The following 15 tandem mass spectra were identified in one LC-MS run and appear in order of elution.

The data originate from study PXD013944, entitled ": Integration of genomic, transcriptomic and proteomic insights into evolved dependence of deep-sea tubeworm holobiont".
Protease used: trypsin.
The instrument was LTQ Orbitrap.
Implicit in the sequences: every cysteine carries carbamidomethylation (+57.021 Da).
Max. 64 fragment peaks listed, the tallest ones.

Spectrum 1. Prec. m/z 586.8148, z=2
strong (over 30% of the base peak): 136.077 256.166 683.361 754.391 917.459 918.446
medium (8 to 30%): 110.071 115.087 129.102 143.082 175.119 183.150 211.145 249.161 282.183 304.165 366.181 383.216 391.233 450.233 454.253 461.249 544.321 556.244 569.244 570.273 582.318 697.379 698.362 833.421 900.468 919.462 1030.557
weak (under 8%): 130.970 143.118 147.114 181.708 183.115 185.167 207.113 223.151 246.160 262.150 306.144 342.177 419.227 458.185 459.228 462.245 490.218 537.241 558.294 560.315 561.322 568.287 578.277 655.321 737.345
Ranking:
- AALYATQAHAR - 99%
Modified residues: none
Assigned peaks: {"175.119": "y1", "246.160": "y2", "383.216": "y3", "454.253": "y4", "582.318": "y5", "683.361": "y6", "342.177": "y6++", "754.391": "y7", "917.459": "y8", "459.228": "y8++", "1030.557": "y9", "143.082": "b2", "256.166": "b3", "419.227": "b4", "366.181": "y3-NH3", "450.233": "y8-H2O++", "115.087": "a2", "391.233": "a4", "110.071": "imm H", "136.077": "imm Y"}

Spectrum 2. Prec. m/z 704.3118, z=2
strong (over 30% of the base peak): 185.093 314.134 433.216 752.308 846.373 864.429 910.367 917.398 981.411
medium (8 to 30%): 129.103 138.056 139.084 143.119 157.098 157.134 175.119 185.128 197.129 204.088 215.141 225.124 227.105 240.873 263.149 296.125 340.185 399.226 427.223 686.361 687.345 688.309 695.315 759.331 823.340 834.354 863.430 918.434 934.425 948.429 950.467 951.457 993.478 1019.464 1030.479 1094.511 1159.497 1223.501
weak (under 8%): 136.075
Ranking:
- SPEIASAGM[+15.9949]DGSNR - 99%
Modified residues: oxidation on M9
Assigned peaks: {"175.119": "y1", "433.216": "y4", "752.308": "y7", "823.340": "y8", "910.367": "y9", "981.411": "y10", "1094.511": "y11", "185.093": "b2", "314.134": "b3", "427.223": "b4", "846.373": "y9-CH4SO", "296.125": "b3-H2O", "157.098": "a2", "399.226": "a4", "695.315": "p-H2O++", "157.134": "int IA-CO", "185.128": "int IA", "227.105": "int PE"}

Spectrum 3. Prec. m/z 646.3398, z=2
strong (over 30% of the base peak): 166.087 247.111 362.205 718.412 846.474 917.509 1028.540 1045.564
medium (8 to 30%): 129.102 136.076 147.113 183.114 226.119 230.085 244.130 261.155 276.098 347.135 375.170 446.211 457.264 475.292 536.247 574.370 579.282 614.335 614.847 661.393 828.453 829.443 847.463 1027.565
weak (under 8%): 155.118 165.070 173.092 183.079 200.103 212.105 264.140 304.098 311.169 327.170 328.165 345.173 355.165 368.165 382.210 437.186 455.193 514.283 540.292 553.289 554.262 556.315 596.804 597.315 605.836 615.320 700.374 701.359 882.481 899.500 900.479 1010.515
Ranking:
- VM[+15.9949]QAQGSVLTNK - 99%
Modified residues: oxidation on M2
Assigned peaks: {"147.113": "y1", "261.155": "y2", "362.205": "y3", "475.292": "y4", "661.393": "y6", "718.412": "y7", "846.474": "y8", "917.509": "y9", "1045.564": "y10", "596.804": "y11++", "247.111": "b2", "375.170": "b3", "446.211": "b4", "129.102": "y1-H2O", "244.130": "y2-NH3", "345.173": "y3-NH3", "828.453": "y8-H2O", "829.443": "y8-NH3", "899.500": "y9-H2O", "900.479": "y9-NH3", "1027.565": "y10-H2O", "1028.540": "y10-NH3", "514.283": "y10-H2O++", "183.114": "b2-CH4SO", "382.210": "b4-CH4SO", "200.103": "int QA", "328.165": "int QAQ"}

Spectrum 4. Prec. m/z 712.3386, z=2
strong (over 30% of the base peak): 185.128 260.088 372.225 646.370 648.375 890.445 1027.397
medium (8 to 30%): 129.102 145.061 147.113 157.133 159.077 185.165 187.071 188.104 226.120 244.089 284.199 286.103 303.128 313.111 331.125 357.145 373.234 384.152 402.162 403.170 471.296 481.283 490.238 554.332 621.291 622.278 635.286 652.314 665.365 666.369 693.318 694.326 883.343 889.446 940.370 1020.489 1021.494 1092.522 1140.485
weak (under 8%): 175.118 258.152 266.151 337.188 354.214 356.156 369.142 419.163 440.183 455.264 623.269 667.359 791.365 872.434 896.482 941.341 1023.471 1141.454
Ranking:
- ALVISGGCCGSQSK - 90%
Modified residues: only the fixed ones
Assigned peaks: {"147.113": "y1", "883.343": "y8", "940.370": "y9", "1027.397": "y10", "1140.485": "y11", "185.128": "b2", "284.199": "b3", "129.102": "y1-H2O", "157.133": "a2"}

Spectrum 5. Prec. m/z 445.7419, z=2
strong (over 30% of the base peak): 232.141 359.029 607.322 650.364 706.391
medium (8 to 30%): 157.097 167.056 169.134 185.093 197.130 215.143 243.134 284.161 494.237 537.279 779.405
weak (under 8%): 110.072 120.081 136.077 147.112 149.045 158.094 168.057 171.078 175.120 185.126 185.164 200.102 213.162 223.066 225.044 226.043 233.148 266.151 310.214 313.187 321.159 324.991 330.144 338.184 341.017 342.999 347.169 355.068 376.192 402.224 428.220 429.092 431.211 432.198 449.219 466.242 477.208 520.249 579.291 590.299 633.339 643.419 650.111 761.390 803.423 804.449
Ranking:
- SPVIFDGR - 99%
Modified residues: none
Assigned peaks: {"175.120": "y1", "232.141": "y2", "347.169": "y3", "494.237": "y4", "607.322": "y5", "706.391": "y6", "402.224": "y7++", "185.093": "b2", "284.161": "b3", "158.094": "y1-NH3", "330.144": "y3-NH3", "477.208": "y4-NH3", "590.299": "y5-NH3", "266.151": "b3-H2O", "157.097": "a2", "169.134": "int PV-CO", "185.164": "int VI-CO", "197.130": "int PV", "213.162": "int VI", "310.214": "int PVI", "120.081": "imm F"}

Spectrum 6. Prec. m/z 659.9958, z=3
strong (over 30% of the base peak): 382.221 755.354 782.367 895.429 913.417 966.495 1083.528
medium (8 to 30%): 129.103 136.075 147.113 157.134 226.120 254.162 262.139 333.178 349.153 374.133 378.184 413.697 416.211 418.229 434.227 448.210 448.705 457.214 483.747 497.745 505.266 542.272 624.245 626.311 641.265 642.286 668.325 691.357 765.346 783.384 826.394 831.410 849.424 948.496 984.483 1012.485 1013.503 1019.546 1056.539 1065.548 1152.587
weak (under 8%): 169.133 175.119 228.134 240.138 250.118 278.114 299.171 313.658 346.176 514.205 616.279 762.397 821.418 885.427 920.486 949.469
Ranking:
- RPQPM[+15.9949]EATVAVNYATADK - 99%
Modified residues: oxidation on M5
Assigned peaks: {"147.113": "y1", "262.139": "y2", "333.178": "y3", "434.227": "y4", "505.266": "y5", "668.325": "y6", "782.367": "y7", "1152.587": "y11", "254.162": "b2", "382.221": "b3", "240.138": "b4++", "626.311": "b5", "313.658": "b5++", "755.354": "b6", "378.184": "b6++", "826.394": "b7", "413.697": "b7++", "129.103": "y1-H2O", "416.211": "y4-H2O", "765.346": "y7-NH3", "691.357": "b6-CH4SO", "349.153": "int NYA", "136.075": "imm Y"}

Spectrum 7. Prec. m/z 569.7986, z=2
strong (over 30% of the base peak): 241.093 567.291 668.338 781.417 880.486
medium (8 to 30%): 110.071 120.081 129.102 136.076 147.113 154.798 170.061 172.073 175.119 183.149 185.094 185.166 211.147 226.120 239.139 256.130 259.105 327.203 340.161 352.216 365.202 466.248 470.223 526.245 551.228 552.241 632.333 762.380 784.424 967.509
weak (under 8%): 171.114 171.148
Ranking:
- NGSVLTTGFSR - 99%
Modified residues: none
Assigned peaks: {"175.119": "y1", "466.248": "y4", "567.291": "y5", "668.338": "y6", "781.417": "y7", "880.486": "y8", "967.509": "y9", "172.073": "b2", "259.105": "b3", "241.093": "b3-H2O", "340.161": "b4-H2O", "120.081": "imm F"}

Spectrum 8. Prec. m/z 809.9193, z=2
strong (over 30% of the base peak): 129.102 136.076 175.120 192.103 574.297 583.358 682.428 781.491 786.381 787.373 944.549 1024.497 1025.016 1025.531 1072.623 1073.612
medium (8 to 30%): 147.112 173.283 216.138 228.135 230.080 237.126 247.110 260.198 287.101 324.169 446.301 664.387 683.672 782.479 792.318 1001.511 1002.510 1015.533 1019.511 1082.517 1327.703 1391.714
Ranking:
- LNDGM[+15.9949]GAYVVHSVIK - 99%
Modified residues: oxidation on M5
Assigned peaks: {"147.112": "y1", "260.198": "y2", "446.301": "y4", "583.358": "y5", "682.428": "y6", "781.491": "y7", "944.549": "y8", "1072.623": "y10", "1391.714": "y13", "228.135": "b2", "129.102": "y1-H2O", "1327.703": "y13-CH4SO", "287.101": "int NDG", "324.169": "int VHS", "136.076": "imm Y"}

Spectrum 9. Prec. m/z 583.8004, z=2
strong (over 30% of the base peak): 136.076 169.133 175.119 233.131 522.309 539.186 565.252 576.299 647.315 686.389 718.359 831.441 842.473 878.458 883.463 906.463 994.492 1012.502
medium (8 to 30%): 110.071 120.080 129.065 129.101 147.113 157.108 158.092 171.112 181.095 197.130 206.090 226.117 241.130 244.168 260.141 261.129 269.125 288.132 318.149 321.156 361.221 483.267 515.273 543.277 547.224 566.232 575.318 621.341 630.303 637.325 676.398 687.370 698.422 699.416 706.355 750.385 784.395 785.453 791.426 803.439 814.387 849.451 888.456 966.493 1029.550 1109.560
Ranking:
- M[+15.9949]LGVEM[+15.9949]ISVR - 99%
Modified residues: oxidation on M1 and oxidation on M6
Assigned peaks: {"175.119": "y1", "361.221": "y3", "621.341": "y5", "750.385": "y6", "849.451": "y7", "261.129": "b2", "318.149": "b3", "157.108": "y1-H2O", "158.092": "y1-NH3", "686.389": "y6-CH4SO", "785.453": "y7-CH4SO", "831.441": "y7-H2O", "842.473": "y8-CH4SO", "888.456": "y8-H2O", "197.130": "b2-CH4SO", "233.131": "a2"}

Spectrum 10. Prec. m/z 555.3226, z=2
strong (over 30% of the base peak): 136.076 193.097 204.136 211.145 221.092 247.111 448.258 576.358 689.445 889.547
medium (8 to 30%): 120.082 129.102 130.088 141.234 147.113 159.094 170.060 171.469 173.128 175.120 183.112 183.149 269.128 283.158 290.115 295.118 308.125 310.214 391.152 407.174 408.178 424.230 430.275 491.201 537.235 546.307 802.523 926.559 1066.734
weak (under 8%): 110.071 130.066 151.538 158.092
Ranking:
- GYSLLKPFGK - 99%
Modified residues: none
Assigned peaks: {"147.113": "y1", "204.136": "y2", "448.258": "y4", "576.358": "y5", "689.445": "y6", "802.523": "y7", "889.547": "y8", "221.092": "b2", "308.125": "b3", "129.102": "y1-H2O", "130.088": "y1-NH3", "290.115": "b3-H2O", "193.097": "a2", "546.307": "p-H2O++", "120.082": "imm F", "136.076": "imm Y"}

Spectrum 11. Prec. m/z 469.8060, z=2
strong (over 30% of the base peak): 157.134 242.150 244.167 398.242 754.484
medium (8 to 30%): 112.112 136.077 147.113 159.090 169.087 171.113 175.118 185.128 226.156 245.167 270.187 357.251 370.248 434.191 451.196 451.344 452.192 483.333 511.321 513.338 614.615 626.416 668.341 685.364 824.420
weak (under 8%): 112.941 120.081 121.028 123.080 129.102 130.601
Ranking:
- ALGALGVLPK - 99%
Modified residues: none
Assigned peaks: {"147.113": "y1", "244.167": "y2", "357.251": "y3", "513.338": "y5", "626.416": "y6", "754.484": "y8", "185.128": "b2", "242.150": "b3", "129.102": "y1-H2O", "226.156": "y2-H2O", "157.134": "a2", "171.113": "int LG"}

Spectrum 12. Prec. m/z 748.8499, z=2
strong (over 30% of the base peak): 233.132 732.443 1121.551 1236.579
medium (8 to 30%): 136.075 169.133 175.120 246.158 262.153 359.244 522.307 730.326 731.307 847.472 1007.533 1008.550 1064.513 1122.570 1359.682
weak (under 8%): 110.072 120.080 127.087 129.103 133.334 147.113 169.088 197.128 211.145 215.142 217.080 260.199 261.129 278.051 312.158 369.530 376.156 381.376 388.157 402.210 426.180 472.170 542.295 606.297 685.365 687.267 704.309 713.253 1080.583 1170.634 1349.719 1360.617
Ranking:
- M[+15.9949]IDGGCDPLYIAR - 99%
Modified residues: oxidation on M1
Assigned peaks: {"175.120": "y1", "246.158": "y2", "359.244": "y3", "522.307": "y4", "732.443": "y6", "847.472": "y7", "1064.513": "y9", "1121.551": "y10", "1236.579": "y11", "261.129": "b2", "376.156": "b3", "197.128": "b2-CH4SO", "312.158": "b3-CH4SO", "233.132": "a2", "211.145": "int PL", "136.075": "imm Y"}

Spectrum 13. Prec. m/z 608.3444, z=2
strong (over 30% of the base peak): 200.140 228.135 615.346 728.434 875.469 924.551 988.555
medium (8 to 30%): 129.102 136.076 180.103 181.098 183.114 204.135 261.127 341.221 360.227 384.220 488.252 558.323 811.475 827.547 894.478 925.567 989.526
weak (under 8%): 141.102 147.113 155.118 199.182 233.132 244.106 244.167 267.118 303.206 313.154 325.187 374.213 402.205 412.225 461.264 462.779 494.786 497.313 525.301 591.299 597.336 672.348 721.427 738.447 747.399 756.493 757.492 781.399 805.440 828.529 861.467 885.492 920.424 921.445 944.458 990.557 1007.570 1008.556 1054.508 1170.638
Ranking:
- NILM[+15.9949]IGPTGVGK - 99%
Modified residues: oxidation on M4
Assigned peaks: {"147.113": "y1", "204.135": "y2", "303.206": "y3", "360.227": "y4", "461.264": "y5", "558.323": "y6", "615.346": "y7", "728.434": "y8", "875.469": "y9", "988.555": "y10", "494.786": "y10++", "228.135": "b2", "341.221": "b3", "488.252": "b4", "129.102": "y1-H2O", "597.336": "y7-H2O", "811.475": "y9-CH4SO", "924.551": "y10-CH4SO", "462.779": "y10-CH4SO++", "200.140": "a2", "233.132": "int LM[+15.9949]-CO", "261.127": "int LM[+15.9949]", "313.154": "int GPTG", "374.213": "int ILM[+15.9949]"}

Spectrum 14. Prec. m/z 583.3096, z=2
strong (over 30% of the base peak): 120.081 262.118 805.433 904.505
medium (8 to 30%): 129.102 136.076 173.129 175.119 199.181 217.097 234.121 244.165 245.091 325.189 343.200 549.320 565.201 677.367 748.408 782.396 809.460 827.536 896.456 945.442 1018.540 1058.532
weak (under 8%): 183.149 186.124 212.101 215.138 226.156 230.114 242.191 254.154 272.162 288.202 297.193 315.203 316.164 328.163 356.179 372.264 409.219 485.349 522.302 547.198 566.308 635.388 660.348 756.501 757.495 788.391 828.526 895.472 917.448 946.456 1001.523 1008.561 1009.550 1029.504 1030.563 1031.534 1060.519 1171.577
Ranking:
- FNVGAQNFLR - 99%
Modified residues: none
Assigned peaks: {"175.119": "y1", "288.202": "y2", "549.320": "y4", "677.367": "y5", "748.408": "y6", "805.433": "y7", "904.505": "y8", "1018.540": "y9", "262.118": "b2", "660.348": "y5-NH3", "788.391": "y7-NH3", "1001.523": "y9-NH3", "245.091": "b2-NH3", "234.121": "a2", "120.081": "imm F"}

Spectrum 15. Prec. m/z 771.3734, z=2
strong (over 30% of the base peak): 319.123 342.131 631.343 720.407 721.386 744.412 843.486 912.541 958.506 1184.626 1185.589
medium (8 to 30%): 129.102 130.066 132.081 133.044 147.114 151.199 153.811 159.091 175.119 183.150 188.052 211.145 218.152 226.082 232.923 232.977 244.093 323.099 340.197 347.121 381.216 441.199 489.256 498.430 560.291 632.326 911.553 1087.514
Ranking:
- ENNPEDVIAAWQR - 99%
Modified residues: none
Assigned peaks: {"175.119": "y1", "489.256": "y3", "560.291": "y4", "631.343": "y5", "744.412": "y6", "843.486": "y7", "958.506": "y8", "1184.626": "y10", "244.093": "b2", "226.082": "b2-H2O", "342.131": "int PED", "441.199": "int PEDV", "159.091": "imm W"}